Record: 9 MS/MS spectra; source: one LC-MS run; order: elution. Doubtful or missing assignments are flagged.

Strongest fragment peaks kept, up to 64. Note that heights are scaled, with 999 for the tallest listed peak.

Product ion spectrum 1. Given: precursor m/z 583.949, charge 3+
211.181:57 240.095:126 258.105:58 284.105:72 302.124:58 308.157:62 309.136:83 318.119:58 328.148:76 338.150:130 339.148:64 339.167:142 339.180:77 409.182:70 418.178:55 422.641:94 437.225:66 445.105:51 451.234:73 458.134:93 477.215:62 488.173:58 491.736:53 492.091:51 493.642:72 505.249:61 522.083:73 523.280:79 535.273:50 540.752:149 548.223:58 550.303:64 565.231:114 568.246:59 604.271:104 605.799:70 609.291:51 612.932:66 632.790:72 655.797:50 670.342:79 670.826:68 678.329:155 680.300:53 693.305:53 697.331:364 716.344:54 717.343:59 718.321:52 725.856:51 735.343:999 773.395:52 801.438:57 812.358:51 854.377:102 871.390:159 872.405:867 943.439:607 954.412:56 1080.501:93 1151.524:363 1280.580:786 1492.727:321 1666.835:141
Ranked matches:
  EQVIEAHAHGLETC[+57.0215]R	99%
Calculated monoisotopic mass: 1748.8264 Da; Backbone bonds with an ion: 10 of 14
Peaks accounted for: 565.231 y4, 678.329 y5, 735.343 y6, 872.405 y7, 943.439 y8, 1080.501 y9, 540.752 y9^2, 1151.524 y10, 1280.580 y11, 697.331 y12^2, 1492.727 y13, 258.105 b2, 670.342 b6, 318.119 y2-NH3, 418.178 y3-H2O, 548.223 y4-NH3, 717.343 y6-H2O, 718.321 y6-NH3, 854.377 y7-H2O, 240.095 b2-H2O, 339.167 b3-H2O, 409.182 internal EAHA

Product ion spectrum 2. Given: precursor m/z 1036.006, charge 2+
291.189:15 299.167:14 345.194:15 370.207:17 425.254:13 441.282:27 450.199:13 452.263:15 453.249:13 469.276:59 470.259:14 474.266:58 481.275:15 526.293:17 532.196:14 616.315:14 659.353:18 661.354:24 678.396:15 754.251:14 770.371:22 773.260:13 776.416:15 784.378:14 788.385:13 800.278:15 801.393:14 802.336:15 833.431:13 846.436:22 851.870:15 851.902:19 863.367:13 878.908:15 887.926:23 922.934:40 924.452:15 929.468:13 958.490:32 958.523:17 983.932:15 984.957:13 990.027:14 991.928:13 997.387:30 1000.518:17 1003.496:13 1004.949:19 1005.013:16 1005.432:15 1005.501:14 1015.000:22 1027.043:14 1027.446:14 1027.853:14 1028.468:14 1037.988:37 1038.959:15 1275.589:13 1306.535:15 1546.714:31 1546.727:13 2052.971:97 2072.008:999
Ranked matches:
  VQAAVGPM[+15.9949]TENLGQGQGQAAK	90%
Calculated monoisotopic mass: 2070.0164 Da; Backbone bonds with an ion: 7 of 20
Peaks accounted for: 474.266 y5, 659.353 y7, 299.167 b3, 370.207 b4, 469.276 b5, 526.293 b6, 770.371 b8, 441.282 a5

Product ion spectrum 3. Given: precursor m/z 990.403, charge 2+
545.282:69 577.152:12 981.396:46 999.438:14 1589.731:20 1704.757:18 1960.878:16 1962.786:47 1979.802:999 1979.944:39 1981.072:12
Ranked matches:
  C[+57.0215]DDGELQYGEHMPIC[+57.0215]R	90%
Calculated monoisotopic mass: 1978.7972 Da; Backbone bonds with an ion: 5 of 15
Peaks accounted for: 545.282 y4, 999.438 y8, 1589.731 y13, 1704.757 y14, 577.152 b5, 981.396 precursor-H2O^2, 1979.802 precursor

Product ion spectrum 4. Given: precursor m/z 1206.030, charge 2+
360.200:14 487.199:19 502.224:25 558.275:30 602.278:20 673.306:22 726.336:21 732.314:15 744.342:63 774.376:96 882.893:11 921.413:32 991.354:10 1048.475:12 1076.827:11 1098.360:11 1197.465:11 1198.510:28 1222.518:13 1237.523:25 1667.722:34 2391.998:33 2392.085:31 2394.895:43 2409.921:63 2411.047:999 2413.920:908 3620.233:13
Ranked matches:
  SVEEIDAPVSM[+15.9949]ANMM[+15.9949]PETSAGGR	80%
  SVEEIDAPVSMANM[+15.9949]M[+15.9949]PETSAGGR	5%
Positional isomers that this scan does not fully resolve.
Peaks accounted for, taking the likeliest candidate: 360.200 y4, 774.376 y8, 921.413 y9, 1237.523 y12, 1667.722 y16, 558.275 b5, 673.306 b6, 744.342 b7, 726.336 b7-H2O, 2411.047 precursor

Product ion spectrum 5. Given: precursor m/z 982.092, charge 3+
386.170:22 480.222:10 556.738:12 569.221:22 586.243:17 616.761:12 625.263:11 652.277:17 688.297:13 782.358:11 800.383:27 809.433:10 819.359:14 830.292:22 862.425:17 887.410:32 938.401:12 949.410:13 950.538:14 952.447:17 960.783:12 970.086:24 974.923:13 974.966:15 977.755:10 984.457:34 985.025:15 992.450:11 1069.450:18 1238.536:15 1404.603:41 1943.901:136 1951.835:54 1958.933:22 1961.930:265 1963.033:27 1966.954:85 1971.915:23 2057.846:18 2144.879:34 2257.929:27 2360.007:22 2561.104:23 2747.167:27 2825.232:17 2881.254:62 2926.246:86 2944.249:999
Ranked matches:
  TPGESNTLSC[+57.0215]TTSGFTFSSYHMAWM[+15.9949]K	80%
  TPGESNTLSC[+57.0215]TTSGFTFSSYHM[+15.9949]AWMK	10%
Positional isomers that this scan does not fully resolve.
Peaks accounted for, taking the likeliest candidate: 480.222 y3, 819.359 y6, 1069.450 y8, 652.277 y10^2, 1404.603 y11, 949.410 y16^2, 2057.846 y17, 2144.879 y18, 2257.929 y19, 586.243 b6, 800.383 b8, 887.410 b9, 569.221 b6-NH3, 782.358 b8-H2O, 2944.249 precursor

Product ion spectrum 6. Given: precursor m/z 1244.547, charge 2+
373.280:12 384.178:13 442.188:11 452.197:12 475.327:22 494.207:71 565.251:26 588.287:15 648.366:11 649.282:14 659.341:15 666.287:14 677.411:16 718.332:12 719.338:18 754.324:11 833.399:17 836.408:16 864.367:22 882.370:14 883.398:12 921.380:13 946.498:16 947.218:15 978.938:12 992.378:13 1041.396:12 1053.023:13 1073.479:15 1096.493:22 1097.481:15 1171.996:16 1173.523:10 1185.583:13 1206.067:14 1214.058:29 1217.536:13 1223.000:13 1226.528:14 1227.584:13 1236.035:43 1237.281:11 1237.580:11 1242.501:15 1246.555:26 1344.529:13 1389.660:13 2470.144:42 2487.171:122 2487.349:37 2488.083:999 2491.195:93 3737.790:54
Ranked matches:
  FM[+15.9949]AQATSEGSSEYYEDMATLLK	90%
Calculated monoisotopic mass: 2487.0822 Da; Backbone bonds with an ion: 7 of 21
Peaks accounted for: 373.280 y3, 1097.481 y20^2, 494.207 b4, 565.251 b5, 666.287 b6, 882.370 b8, 1242.501 b12, 864.367 b8-H2O, 921.380 b9-H2O, 1236.035 precursor-NH3^2, 2488.083 precursor

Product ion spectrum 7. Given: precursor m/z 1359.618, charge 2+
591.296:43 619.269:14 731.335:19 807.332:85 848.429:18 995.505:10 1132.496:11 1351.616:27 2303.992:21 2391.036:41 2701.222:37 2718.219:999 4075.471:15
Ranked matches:
  DVLSGM[+15.9949]GMPDIFSNGADFSGISEDLK	80%
  DVLSGMGM[+15.9949]PDIFSNGADFSGISEDLK	10%
Positional isomers that this scan does not fully resolve.
Peaks accounted for, taking the likeliest candidate: 591.296 y5, 848.429 y8, 995.505 y9, 2303.992 y22, 2391.036 y23, 619.269 b6, 807.332 b8, 1132.496 b11, 2718.219 precursor

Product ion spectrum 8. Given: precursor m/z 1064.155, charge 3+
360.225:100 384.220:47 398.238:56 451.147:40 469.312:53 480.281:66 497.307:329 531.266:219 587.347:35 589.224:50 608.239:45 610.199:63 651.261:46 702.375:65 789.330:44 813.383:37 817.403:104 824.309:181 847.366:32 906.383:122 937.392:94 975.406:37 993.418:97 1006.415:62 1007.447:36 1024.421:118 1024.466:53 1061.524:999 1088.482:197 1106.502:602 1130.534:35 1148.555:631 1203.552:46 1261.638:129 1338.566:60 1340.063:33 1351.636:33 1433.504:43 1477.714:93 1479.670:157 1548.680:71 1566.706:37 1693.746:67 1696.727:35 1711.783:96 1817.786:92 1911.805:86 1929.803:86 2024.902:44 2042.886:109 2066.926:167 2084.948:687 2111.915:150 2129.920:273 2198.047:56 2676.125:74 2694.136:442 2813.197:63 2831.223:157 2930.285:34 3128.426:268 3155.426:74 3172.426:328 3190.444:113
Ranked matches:
  M[+15.9949]SLSSPVFVPSGDDM[+15.9949]TEVMISSTPMEDIR	20%
  DRANEDATPTPSSEHEDDNSLGYTGSRLR	15%
  M[+15.9949]SLSSPVFVPSGDDMTEVM[+15.9949]ISSTPMEDIR	10%
  MSLSSPVFVPSGDDM[+15.9949]TEVM[+15.9949]ISSTPMEDIR	5%
Peaks accounted for, taking the likeliest candidate: 993.418 y17^2, 2129.920 y19, 1061.524 b10, 1148.555 b11, 1911.805 b18, 2042.886 b19, 2111.915 y19-H2O, 1130.534 b11-H2O, 2024.902 b19-H2O

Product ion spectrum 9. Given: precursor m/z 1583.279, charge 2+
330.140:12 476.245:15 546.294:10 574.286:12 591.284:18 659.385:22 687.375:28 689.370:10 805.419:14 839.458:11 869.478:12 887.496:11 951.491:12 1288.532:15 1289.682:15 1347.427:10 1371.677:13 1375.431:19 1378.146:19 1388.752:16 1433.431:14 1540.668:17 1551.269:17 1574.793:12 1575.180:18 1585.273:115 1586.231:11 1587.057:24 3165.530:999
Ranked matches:
  M[+15.9949]VVLDISLPTGFVPENEDLEM[+15.9949]LTNSVDR	60%
Peaks accounted for: 476.245 y4, 574.286 b5, 687.375 b6, 887.496 b8, 1289.682 b12, 1388.752 b13, 869.478 b8-H2O, 546.294 a5, 659.385 a6, 1551.269 precursor-CH4SO^2, 3165.530 precursor

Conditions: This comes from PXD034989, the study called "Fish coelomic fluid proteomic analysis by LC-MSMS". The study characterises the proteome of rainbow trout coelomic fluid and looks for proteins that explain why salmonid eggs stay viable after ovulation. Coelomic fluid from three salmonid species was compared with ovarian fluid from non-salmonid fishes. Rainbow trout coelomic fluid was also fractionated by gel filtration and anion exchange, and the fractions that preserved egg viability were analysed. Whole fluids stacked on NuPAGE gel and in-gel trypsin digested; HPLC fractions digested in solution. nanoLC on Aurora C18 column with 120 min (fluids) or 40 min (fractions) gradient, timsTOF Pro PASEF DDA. enzyme=trypsin. Measurements were performed with timsTOF Pro as the instrument.